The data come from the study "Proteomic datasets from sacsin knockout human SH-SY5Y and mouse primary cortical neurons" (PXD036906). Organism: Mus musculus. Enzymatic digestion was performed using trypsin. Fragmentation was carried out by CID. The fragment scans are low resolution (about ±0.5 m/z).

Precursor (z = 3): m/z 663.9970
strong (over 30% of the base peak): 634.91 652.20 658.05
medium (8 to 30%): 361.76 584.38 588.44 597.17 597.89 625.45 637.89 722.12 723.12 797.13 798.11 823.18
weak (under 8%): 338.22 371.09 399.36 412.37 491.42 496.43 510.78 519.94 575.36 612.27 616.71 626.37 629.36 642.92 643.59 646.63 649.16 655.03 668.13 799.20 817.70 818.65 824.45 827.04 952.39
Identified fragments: {"y6": 722.12, "y6^2+": 361.76, "y7 +T": 823.18, "y8 +E": 952.39, "y11^2+ +PSG": 597.17, "b3 +[+229.1629]-FYQ": 668.13, "b4 +E": 797.13, "b8^2+": 584.38, "b9^2+ +T": 634.91, "b9-18^2+ or y5": 625.45, "precursor-18^3+": 658.05, "y6 isotope": 723.12, "b4 isotope": 798.11}
Ranked matches:
1. [+229.1629]-FYQEPSGETPSSLYR (confident)
Modifications: a TMT 6/10/11-plex tag on the N-terminus | Molecular formula: C87[13C]4H133N20[15N]O29 | Theoretical neutral mass: 1988.9683 Da | Explained intensity: 64% | Taxon: Mus musculus | Measured neutral mass: 1988.969 Da | Order not fixed by the main ion series: F1-Q3, P5-G7, P10-R15